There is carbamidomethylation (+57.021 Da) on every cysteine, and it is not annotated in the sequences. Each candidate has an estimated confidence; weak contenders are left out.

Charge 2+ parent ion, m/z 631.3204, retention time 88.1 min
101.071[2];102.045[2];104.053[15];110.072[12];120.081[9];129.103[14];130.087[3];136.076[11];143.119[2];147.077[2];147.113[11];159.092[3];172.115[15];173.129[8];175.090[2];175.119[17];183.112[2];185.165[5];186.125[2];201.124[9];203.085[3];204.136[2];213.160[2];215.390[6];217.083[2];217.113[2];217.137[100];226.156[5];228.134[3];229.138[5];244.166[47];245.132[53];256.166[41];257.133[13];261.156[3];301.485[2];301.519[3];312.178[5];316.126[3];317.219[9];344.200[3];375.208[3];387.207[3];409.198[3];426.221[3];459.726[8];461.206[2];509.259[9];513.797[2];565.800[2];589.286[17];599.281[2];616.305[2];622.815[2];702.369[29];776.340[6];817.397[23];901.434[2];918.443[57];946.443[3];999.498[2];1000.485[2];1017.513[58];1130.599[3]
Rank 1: MIVTDIYNHR, probability 0.99
Precursor error: -1.8 ppm
Share of listed intensity explained: 66%
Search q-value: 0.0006
Precursor neutral mass: 1260.626 Da
Residues whose order the peaks leave open: none
What each peak is:
101.071[2] <?>;102.045[2] <?>;104.053[15] <M immonium>;110.072[12] <H immonium>;120.081[9] <?>;129.103[14] <?>;130.087[3] <?>;136.076[11] <Y immonium>;143.119[2] <?>;147.077[2] <?>;147.113[11] <?>;159.092[3] <?>;172.115[15] <?>;173.129[8] <internal VT-CO>;175.090[2] <?>;175.119[17] <y1>;183.112[2] <internal VT-H2O>;185.165[5] <internal IV-CO>;186.125[2] <?>;201.124[9] <internal VT>;203.085[3] <?>;204.136[2] <?>;213.160[2] <internal IV>;215.390[6] <?>;217.083[2] <internal TD>;217.113[2] <?>;217.137[100] <a2>;226.156[5] <?>;228.134[3] <?>;229.138[5] <?>;244.166[47] <?>;245.132[53] <b2>;256.166[41] <?>;257.133[13] <?>;261.156[3] <?>;301.485[2] <?>;301.519[3] <?>;312.178[5] <y2>;316.126[3] <?>;317.219[9] <?>;344.200[3] <b3>;375.208[3] <?>;387.207[3] <?>;409.198[3] <y6 2+>;426.221[3] <y3>;459.726[8] <y7 2+>;461.206[2] <?>;509.259[9] <y8 2+>;513.797[2] <?>;565.800[2] <y9 2+>;589.286[17] <y4>;599.281[2] <?>;616.305[2] <?>;622.815[2] <p-NH3 2+>;702.369[29] <y5>;776.340[6] <?>;817.397[23] <y6>;901.434[2] <?>;918.443[57] <y7>;946.443[3] <?>;999.498[2] <y8-H2O>;1000.485[2] <y8-NH3>;1017.513[58] <y8>;1130.599[3] <y9>

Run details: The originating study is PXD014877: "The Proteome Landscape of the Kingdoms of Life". Sample details: organism: Gallus gallus; fraction: high-pH fraction 7. Protease used: trypsin. Acquisition details: instrument Q Exactive, fragmentation HCD.